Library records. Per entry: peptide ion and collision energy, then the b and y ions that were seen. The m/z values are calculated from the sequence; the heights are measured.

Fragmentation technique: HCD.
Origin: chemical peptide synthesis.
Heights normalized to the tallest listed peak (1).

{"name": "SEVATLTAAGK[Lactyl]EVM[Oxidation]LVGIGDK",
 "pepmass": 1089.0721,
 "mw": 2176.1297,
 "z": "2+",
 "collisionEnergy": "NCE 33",
 "ms2": [[1576.825, 0.20, "y_15"], [1475.777, 0.16, "y_14"], [1404.740, 0.39, "y_13"], [1333.703, 0.42, "y_12"], [1076.566, 0.17, "y_10"], [848.455, 0.15, "y_8"], [701.419, 0.15, "y_7"], [588.335, 0.57, "y_6"], [489.267, 1.00, "y_5"], [488.235, 0.19, "b_5"], [432.245, 0.22, "y_4"], [387.187, 0.33, "b_4"], [319.161, 0.71, "y_3"], [316.150, 0.73, "b_3"], [262.140, 0.20, "y_2"], [217.082, 0.54, "b_2"], [147.113, 0.46, "y_1"]]}

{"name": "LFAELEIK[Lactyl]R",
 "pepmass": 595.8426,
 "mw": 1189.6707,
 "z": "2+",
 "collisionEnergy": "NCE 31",
 "ms2": [[1077.594, 0.09, "y_8"], [930.525, 1.00, "y_7"], [859.488, 0.31, "y_6"], [730.446, 0.44, "y_5"], [703.366, 0.03, "b_6"], [617.362, 0.34, "y_4"], [488.319, 0.20, "y_3"], [461.239, 0.09, "b_4"], [375.235, 0.10, "y_2"], [365.727, 0.04, "y_5++"], [332.197, 0.12, "b_3"], [261.160, 0.44, "b_2"], [175.119, 0.25, "y_1"]]}

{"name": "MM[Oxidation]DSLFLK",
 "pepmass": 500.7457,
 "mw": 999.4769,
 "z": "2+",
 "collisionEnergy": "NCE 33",
 "ms2": [[869.444, 0.55, "y_7"], [741.295, 0.05, "b_6"], [722.408, 0.93, "y_6"], [607.381, 0.37, "y_5"], [594.226, 0.08, "b_5"], [520.349, 0.11, "y_4"], [481.142, 0.07, "b_4"], [435.225, 0.14, "y_7++"], [407.265, 0.32, "y_3"], [394.110, 0.14, "b_3"], [279.083, 0.18, "b_2"], [260.197, 0.42, "y_2"], [147.113, 1.00, "y_1"]]}

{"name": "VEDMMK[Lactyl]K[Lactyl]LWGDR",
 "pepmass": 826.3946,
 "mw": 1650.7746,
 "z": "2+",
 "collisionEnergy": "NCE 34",
 "ms2": [[1552.713, 0.10, "y_11"], [1423.671, 0.70, "y_10"], [1308.644, 0.30, "y_9"], [1177.603, 0.81, "y_8"], [1046.563, 1.00, "y_7"], [846.447, 0.97, "y_6"], [806.342, 0.05, "b_6"], [646.331, 0.65, "y_5"], [606.226, 0.04, "b_5"], [589.305, 0.03, "y_8++"], [560.275, 0.03, "b_8++"], [533.247, 0.87, "y_4"], [523.785, 0.04, "y_7++"], [475.186, 0.10, "b_4"], [347.167, 0.76, "y_3"], [344.145, 0.84, "b_3"], [290.146, 0.08, "y_2"], [229.118, 0.35, "b_2"], [175.119, 0.62, "y_1"]]}

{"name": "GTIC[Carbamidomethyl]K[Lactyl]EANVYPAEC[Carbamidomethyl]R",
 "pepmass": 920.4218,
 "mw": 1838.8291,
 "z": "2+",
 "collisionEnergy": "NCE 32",
 "ms2": [[1665.725, 0.03, "b_14"], [1568.683, 0.06, "y_12"], [1505.694, 0.03, "b_13"], [1079.494, 0.02, "y_9"], [946.430, 0.39, "b_8"], [841.387, 0.19, "y_13++"], [833.366, 0.06, "b_14++"], [761.350, 0.04, "b_6"], [416.697, 0.15, "b_7++"], [272.160, 0.67, "b_3"], [175.119, 1.00, "y_1"]]}

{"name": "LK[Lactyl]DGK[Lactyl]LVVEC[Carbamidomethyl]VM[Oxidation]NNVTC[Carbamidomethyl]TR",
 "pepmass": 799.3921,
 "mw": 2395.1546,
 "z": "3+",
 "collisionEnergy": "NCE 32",
 "ms2": [[1126.635, 0.08, "b_9"], [1111.529, 0.74, "b_18++"], [997.593, 0.09, "b_8"], [898.524, 0.24, "b_7"], [855.902, 1.00, "y_14++"], [823.910, 0.03, "b_13++"], [766.889, 0.10, "b_12++"], [700.292, 0.04, "y_11++"], [686.372, 0.32, "b_5"], [563.821, 0.02, "b_9++"], [499.300, 0.14, "b_8++"], [486.256, 0.22, "b_4"], [449.766, 0.03, "b_7++"], [429.234, 0.46, "b_3"], [400.232, 0.23, "b_6++"], [375.682, 0.01, "y_6++"], [343.690, 0.02, "b_5++"], [318.660, 0.05, "y_5++"], [314.207, 0.19, "b_2"], [276.167, 0.23, "y_2"], [175.119, 0.54, "y_1"]]}

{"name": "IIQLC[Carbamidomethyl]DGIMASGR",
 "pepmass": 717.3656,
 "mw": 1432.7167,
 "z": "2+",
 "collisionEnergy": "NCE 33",
 "ms2": [[1320.640, 0.04, "y_12"], [1207.556, 0.53, "y_11"], [1079.497, 0.92, "y_10"], [966.413, 1.00, "y_9"], [806.383, 0.34, "y_8"], [691.356, 0.65, "y_7"], [634.334, 0.10, "y_6"], [604.282, 0.04, "y_11++"], [540.252, 0.02, "y_10++"], [521.250, 0.41, "y_5"], [483.710, 0.03, "y_9++"], [468.318, 0.04, "b_4"], [390.210, 0.22, "y_4"], [355.234, 0.43, "b_3"], [319.172, 0.12, "y_3"], [232.140, 0.08, "y_2"], [227.175, 0.29, "b_2"], [175.119, 0.20, "y_1"]]}

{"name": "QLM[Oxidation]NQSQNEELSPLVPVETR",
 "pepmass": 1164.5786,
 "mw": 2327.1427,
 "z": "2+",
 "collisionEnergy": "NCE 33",
 "ms2": [[1939.972, 0.02, "y_17"], [1697.870, 0.06, "y_15"], [1610.838, 0.03, "y_14"], [1482.780, 0.07, "y_13"], [1368.737, 0.05, "y_12"], [1239.694, 0.07, "y_11"], [1110.652, 0.07, "y_10"], [997.568, 0.16, "y_9"], [910.536, 0.29, "y_8"], [846.377, 0.01, "b_7"], [700.399, 0.08, "y_6"], [631.287, 0.01, "b_5"], [601.330, 1.00, "y_5"], [503.228, 0.02, "b_4"], [405.209, 0.03, "y_3"], [389.185, 0.05, "b_3"], [276.167, 0.13, "y_2"], [242.150, 0.03, "b_2"], [175.119, 0.09, "y_1"]]}

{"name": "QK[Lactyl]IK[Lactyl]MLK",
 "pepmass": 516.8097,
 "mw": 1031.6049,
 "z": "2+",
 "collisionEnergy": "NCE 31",
 "ms2": [[904.554, 0.08, "y_6"], [886.507, 0.03, "b_6"], [773.423, 0.06, "b_5"], [704.438, 0.72, "y_5"], [642.382, 0.05, "b_4"], [591.353, 0.71, "y_4"], [452.780, 0.05, "y_6++"], [442.266, 0.08, "b_3"], [391.237, 0.38, "y_3"], [352.722, 0.03, "y_5++"], [329.182, 0.17, "b_2"], [321.695, 0.01, "b_4++"], [260.197, 0.31, "y_2"], [147.113, 1.00, "y_1"]]}

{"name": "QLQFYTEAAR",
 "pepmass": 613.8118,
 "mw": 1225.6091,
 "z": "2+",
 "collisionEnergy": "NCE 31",
 "ms2": [[1098.558, 0.11, "y_9"], [985.474, 1.00, "y_8"], [857.415, 0.84, "y_7"], [781.388, 0.01, "b_6"], [710.347, 0.90, "y_6"], [549.783, 0.01, "y_9++"], [547.283, 0.68, "y_5"], [517.277, 0.02, "b_4"], [493.241, 0.02, "y_8++"], [446.236, 0.15, "y_4"], [429.211, 0.03, "y_7++"], [370.208, 0.15, "b_3"], [317.193, 0.25, "y_3"], [274.145, 0.01, "y_5++"], [246.156, 0.06, "y_2"], [242.150, 0.24, "b_2"], [175.119, 0.34, "y_1"]]}

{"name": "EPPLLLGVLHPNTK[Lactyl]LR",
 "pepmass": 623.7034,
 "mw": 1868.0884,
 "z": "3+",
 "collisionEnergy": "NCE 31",
 "ms2": [[1432.863, 0.01, "y_12"], [1319.779, 0.02, "y_11"], [1206.695, 0.10, "y_10"], [1149.674, 0.02, "y_9"], [1050.605, 0.08, "y_8"], [937.521, 0.25, "y_7"], [932.582, 0.18, "b_9"], [822.004, 0.29, "y_14++"], [819.497, 0.01, "b_8"], [800.462, 1.00, "y_6"], [773.477, 0.07, "y_13++"], [716.935, 0.42, "y_12++"], [703.410, 0.10, "y_5"], [660.393, 0.49, "y_11++"], [603.851, 0.49, "y_10++"], [589.367, 0.03, "y_4"], [575.341, 0.06, "y_9++"], [550.324, 0.02, "b_5"], [525.806, 0.07, "y_8++"], [488.319, 0.01, "y_3"], [469.264, 0.20, "y_7++"], [437.239, 0.02, "b_4"], [400.735, 0.05, "y_6++"], [295.187, 0.03, "y_4++"], [288.203, 0.04, "y_2"], [227.103, 0.11, "b_2"], [175.119, 0.25, "y_1"]]}

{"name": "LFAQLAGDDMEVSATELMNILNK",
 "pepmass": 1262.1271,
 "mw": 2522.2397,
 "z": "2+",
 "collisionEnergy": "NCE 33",
 "ms2": [[1950.915, 0.12, "y_18"], [1879.878, 0.20, "y_17"], [1822.856, 0.05, "y_16"], [1707.829, 0.09, "y_15"], [1592.802, 0.12, "y_14"], [1461.762, 0.14, "y_13"], [1332.719, 0.22, "y_12"], [1290.604, 0.03, "b_12"], [1233.651, 0.51, "y_11"], [1191.535, 0.04, "b_11"], [1146.619, 0.18, "y_10"], [1075.582, 0.22, "y_9"], [1062.492, 0.02, "b_10"], [974.534, 0.16, "y_8"], [931.452, 0.03, "b_9"], [845.491, 0.24, "y_7"], [816.425, 0.04, "b_8"], [732.407, 0.28, "y_6"], [701.398, 0.02, "b_7"], [644.377, 0.11, "b_6"], [601.367, 0.38, "y_5"], [573.340, 0.16, "b_5"], [487.324, 0.20, "y_4"], [460.255, 0.51, "b_4"], [374.240, 0.40, "y_3"], [332.197, 0.44, "b_3"], [261.160, 1.00, "b_2"], [261.156, 1.00, "y_2"], [147.113, 0.10, "y_1"]]}

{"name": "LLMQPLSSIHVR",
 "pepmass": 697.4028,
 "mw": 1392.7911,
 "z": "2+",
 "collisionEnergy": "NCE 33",
 "ms2": [[1280.714, 0.02, "y_11"], [1167.630, 0.14, "y_10"], [1036.590, 0.13, "y_9"], [908.531, 1.00, "y_8"], [811.478, 0.06, "y_7"], [698.394, 0.12, "y_6"], [611.362, 0.04, "y_5"], [524.330, 0.02, "y_4"], [454.769, 0.11, "y_8++"], [411.246, 0.05, "y_3"], [406.243, 0.01, "y_7++"], [358.216, 0.05, "b_3"], [274.187, 0.02, "y_2"], [227.175, 0.29, "b_2"], [175.119, 0.11, "y_1"]]}